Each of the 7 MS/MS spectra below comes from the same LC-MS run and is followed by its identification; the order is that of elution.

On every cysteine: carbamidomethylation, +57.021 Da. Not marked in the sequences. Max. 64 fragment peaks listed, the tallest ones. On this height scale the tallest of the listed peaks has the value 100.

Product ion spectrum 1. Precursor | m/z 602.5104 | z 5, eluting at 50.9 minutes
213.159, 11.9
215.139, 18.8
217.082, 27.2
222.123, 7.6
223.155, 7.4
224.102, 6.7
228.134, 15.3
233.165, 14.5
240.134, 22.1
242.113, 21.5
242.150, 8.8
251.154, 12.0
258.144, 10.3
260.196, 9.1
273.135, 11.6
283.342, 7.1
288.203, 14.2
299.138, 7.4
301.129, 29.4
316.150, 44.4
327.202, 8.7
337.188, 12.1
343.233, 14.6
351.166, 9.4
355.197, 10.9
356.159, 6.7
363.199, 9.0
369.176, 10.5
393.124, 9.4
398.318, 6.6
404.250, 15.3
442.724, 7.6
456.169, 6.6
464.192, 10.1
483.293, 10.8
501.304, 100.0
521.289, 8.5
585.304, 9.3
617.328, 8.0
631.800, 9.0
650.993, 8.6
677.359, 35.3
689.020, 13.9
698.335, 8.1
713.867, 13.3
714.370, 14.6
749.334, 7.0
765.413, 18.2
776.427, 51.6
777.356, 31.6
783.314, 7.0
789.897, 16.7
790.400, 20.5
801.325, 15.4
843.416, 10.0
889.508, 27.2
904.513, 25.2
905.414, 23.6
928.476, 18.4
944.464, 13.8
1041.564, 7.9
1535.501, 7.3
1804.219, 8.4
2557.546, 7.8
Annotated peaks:
224.102 → int. PGS-H2O
240.134 → b_2-H2O+
242.113 → int. PGS
242.150 → y_5-H2O++
251.154 → y_5++
258.144 → b_2+
260.196 → y_2+
355.197 → int. PGSL
369.176 → b_3-H2O+
404.250 → y_4+
483.293 → y_5-H2O+
501.304 → y_5+
765.413 → y_7+
928.476 → y_8+
1041.564 → y_9+
Suggested sequence: EKELAVHQSGHNSGVIHSGIYYTPGSLK 0.90
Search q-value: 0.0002

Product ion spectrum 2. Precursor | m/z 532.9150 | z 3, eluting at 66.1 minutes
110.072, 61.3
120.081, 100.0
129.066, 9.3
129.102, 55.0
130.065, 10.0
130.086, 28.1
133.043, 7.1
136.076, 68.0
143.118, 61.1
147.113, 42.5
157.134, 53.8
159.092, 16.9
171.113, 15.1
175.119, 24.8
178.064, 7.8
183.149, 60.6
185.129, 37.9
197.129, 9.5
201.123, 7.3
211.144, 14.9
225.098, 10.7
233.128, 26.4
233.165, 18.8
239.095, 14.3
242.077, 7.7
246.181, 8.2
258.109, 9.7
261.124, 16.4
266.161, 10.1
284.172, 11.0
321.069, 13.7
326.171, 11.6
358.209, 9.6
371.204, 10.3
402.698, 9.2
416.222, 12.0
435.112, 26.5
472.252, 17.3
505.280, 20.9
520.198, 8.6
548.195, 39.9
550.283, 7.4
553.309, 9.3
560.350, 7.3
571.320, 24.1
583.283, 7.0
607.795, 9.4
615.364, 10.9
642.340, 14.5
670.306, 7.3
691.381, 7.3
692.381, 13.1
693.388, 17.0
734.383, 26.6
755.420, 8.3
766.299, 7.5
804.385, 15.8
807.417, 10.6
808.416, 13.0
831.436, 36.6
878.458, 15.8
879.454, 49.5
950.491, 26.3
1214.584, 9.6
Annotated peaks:
110.072 → immonium H
120.081 → immonium F
129.102 → y_1-H2O+
130.086 → y_1-NH3+
133.043 → a_1+
136.076 → immonium Y
147.113 → y_1+
266.161 → y_2-H2O+
284.172 → y_2+
321.069 → b_2+
371.204 → y_3+
416.222 → y_7++
435.112 → b_3+
472.252 → y_4+
520.198 → a_4+
548.195 → b_4+
553.309 → y_5-H2O+
571.320 → y_5+
734.383 → y_6+
766.299 → b_6+
831.436 → y_7+
Suggested sequence: CCNLFAPYVTSHK 0.99
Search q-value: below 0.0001

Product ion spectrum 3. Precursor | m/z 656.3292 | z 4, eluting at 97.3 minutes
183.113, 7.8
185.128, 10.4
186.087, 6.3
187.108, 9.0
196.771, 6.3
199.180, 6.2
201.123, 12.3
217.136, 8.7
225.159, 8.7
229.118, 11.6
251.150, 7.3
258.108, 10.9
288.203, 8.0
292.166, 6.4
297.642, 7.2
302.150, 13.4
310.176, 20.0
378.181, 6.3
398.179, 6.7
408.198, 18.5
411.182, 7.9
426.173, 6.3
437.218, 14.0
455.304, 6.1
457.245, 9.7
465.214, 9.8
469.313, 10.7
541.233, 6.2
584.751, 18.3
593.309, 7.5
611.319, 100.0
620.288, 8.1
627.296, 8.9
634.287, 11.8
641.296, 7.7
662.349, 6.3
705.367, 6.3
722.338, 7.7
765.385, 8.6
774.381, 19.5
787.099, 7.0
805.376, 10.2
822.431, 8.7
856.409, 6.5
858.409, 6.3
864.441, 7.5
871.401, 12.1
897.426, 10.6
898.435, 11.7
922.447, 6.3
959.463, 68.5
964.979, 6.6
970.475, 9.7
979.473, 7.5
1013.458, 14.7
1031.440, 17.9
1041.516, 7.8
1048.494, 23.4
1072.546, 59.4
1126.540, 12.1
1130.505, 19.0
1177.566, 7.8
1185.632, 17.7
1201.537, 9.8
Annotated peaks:
292.166 → y_2-H2O+
302.150 → int. PGF
310.176 → y_2+
411.182 → int. CHL
457.245 → y_3+
465.214 → int. YPGF
611.319 → y_5+
774.381 → y_6+
959.463 → y_8+
1072.546 → y_9+
1185.632 → y_10+
Suggested sequence: VAVSGGSHGGFLACHLIGQYPGFYK 0.90
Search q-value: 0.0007

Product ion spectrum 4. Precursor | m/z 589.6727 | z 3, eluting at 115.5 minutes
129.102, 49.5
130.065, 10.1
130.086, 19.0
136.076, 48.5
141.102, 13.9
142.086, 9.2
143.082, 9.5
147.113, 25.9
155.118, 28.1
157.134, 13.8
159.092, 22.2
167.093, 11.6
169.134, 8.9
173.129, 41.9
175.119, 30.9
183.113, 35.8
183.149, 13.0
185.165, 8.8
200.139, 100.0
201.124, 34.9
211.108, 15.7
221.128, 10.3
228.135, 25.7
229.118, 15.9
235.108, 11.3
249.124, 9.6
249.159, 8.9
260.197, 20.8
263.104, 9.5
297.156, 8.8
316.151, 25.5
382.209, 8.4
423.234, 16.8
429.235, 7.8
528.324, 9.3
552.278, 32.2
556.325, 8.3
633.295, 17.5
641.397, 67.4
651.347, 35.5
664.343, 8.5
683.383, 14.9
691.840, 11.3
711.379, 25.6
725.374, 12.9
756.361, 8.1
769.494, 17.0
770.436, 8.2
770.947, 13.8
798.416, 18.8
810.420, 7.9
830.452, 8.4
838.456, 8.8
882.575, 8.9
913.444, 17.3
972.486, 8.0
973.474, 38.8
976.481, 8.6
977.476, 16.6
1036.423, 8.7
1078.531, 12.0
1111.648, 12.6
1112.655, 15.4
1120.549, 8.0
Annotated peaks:
129.102 → y_1-H2O+
130.086 → y_1-NH3+
147.113 → y_1+
200.139 → a_2+
211.108 → b_2-NH3+
228.135 → b_2+
260.197 → y_2+
297.156 → b_3-H2O+
316.151 → int. SLD
382.209 → int. PGNL
429.235 → int. LSLD
556.325 → y_10++
641.397 → y_6+
769.494 → y_7+
770.436 → y_14++
882.575 → y_8+
1111.648 → y_10+
1112.655 → y_10+ iso1
Suggested sequence: NLSLDINDLKPGNLLK 0.90
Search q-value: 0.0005

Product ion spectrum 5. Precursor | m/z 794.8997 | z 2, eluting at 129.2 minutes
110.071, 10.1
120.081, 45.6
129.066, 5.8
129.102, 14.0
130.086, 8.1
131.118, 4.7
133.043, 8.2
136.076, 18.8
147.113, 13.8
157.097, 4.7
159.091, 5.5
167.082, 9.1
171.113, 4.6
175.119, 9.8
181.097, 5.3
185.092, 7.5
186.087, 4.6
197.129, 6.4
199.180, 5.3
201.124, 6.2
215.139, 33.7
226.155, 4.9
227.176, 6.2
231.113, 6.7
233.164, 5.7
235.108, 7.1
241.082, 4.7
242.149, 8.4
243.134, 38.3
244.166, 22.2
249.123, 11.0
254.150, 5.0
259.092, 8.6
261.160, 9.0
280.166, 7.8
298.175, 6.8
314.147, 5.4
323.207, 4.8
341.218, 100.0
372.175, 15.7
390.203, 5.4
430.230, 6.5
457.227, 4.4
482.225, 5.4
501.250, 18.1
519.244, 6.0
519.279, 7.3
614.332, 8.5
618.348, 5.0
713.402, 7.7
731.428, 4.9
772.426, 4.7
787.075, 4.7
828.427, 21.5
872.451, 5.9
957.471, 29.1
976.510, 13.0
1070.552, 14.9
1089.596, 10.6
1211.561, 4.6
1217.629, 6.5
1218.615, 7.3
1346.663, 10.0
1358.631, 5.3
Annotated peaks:
120.081 → immonium F
129.102 → y_1-H2O+
130.086 → y_1-NH3+
133.043 → immonium C(cam)
147.113 → y_1+
215.139 → a_2+
226.155 → y_2-H2O+
233.164 → int. FL-CO
241.082 → int. EE-H2O
243.134 → b_2+
244.166 → y_2+
259.092 → int. EE
261.160 → int. FL
323.207 → y_3-H2O+
341.218 → y_3+
372.175 → b_3+
390.203 → int. EFL
457.227 → int. LEDV
501.250 → y_4+
519.244 → b_4+
614.332 → y_5+
713.402 → y_6+
828.427 → y_7+
957.471 → y_8+
1070.552 → y_9+
1217.629 → y_10+
1346.663 → y_11+
Suggested sequence: IEEFLEDVLCPPK 0.99
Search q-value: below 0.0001

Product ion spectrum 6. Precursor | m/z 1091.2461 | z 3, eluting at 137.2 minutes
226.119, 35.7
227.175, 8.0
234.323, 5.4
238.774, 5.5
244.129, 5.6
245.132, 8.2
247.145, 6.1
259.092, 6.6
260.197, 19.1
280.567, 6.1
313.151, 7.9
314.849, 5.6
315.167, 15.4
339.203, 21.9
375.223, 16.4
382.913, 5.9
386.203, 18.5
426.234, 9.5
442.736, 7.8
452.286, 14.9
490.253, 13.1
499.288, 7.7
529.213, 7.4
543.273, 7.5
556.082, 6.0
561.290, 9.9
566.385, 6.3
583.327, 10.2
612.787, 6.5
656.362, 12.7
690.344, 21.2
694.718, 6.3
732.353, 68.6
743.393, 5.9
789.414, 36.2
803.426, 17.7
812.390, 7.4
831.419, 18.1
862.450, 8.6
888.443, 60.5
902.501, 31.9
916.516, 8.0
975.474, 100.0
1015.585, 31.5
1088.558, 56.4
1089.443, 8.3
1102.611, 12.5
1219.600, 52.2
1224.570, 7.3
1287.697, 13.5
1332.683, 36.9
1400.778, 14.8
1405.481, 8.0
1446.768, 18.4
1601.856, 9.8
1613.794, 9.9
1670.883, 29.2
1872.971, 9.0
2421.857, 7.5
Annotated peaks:
226.119 → int. PQ
227.175 → int. IL
244.129 → int. DK
245.132 → int. LM
247.145 → b_2+
260.197 → y_2+
313.151 → int. SPQ
315.167 → int. ADK
339.203 → int. PQL
375.223 → y_3+
386.203 → b_7-H2O++
426.234 → int. SPQL
452.286 → int. PQLL
490.253 → y_4+
499.288 → b_9-H2O++
543.273 → y_5-H2O+
561.290 → y_5+
583.327 → int. PQLLM
690.344 → b_6+
732.353 → y_7+
789.414 → b_7+
831.419 → y_8+
888.443 → y_9+
902.501 → b_8+
975.474 → y_10+
1015.585 → b_9+
1088.558 → y_11+
1102.611 → b_10+
1219.600 → y_12+
1287.697 → b_13+
1332.683 → y_13+
1400.778 → b_14+
1601.856 → b_16+
1670.883 → y_16+
Suggested sequence: VFADKEVILSGGAINSPQLLMLSGVGNADDLK 0.99
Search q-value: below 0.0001

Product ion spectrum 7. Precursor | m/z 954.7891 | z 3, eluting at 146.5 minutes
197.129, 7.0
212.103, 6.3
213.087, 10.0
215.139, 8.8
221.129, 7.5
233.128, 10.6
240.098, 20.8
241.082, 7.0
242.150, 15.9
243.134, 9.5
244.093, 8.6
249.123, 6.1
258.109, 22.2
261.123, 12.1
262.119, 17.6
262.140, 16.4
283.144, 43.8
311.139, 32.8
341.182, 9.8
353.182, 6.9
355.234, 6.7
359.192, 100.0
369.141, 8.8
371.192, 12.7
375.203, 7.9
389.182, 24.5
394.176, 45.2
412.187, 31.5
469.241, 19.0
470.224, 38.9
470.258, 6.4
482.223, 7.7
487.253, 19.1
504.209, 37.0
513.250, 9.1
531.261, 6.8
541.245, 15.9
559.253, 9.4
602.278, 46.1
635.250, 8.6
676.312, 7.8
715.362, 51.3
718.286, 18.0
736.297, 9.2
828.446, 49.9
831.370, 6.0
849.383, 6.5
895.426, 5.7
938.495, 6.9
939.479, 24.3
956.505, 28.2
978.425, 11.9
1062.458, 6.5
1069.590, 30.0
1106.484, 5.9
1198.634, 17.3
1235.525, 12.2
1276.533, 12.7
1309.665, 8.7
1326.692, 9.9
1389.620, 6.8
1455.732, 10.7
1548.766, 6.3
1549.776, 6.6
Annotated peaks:
197.129 → int. TL-H2O
213.087 → int. PD
215.139 → int. TL
221.129 → int. FT-CO
233.128 → int. PY-CO
240.098 → int. EQ-H2O
242.150 → int. LQ
243.134 → int. LE
244.093 → int. QD
249.123 → int. FT
258.109 → int. EQ
261.123 → int. PY
262.140 → y_2+
283.144 → a_2+
311.139 → b_2+
341.182 → y_3-H2O+
353.182 → int. LEQ-H2O
355.234 → int. LQL
359.192 → y_3+
371.192 → int. LEQ
389.182 → int. PYQ
394.176 → b_3-H2O+
412.187 → b_3+
469.241 → y_4-H2O+
470.224 → y_4-NH3+
470.258 → int. QLLD
487.253 → y_4+
504.209 → int. PYQD
531.261 → a_4+
541.245 → b_4-H2O+
559.253 → b_4+
602.278 → y_5+
635.250 → int. PYQDM
715.362 → y_6+
736.297 → int. PYQDMT
828.446 → y_7+
938.495 → y_8-H2O+
939.479 → y_8-NH3+
956.505 → y_8+
1062.458 → b_8+
1069.590 → y_9+
1198.634 → y_10+
1276.533 → b_10-H2O+
1309.665 → y_11-NH3+
1326.692 → y_11+
1389.620 → b_11-H2O+
1455.732 → y_12+
Suggested sequence: YFTFPYQDMTLEQELQLLDQPDK 0.99
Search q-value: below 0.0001

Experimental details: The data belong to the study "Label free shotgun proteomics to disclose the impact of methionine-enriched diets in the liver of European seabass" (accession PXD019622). Sample: Dicentrarchus labrax. The sample: material: liver; time: 85 days of feeding. Digestion protease: trypsin. Acquired on Q Exactive.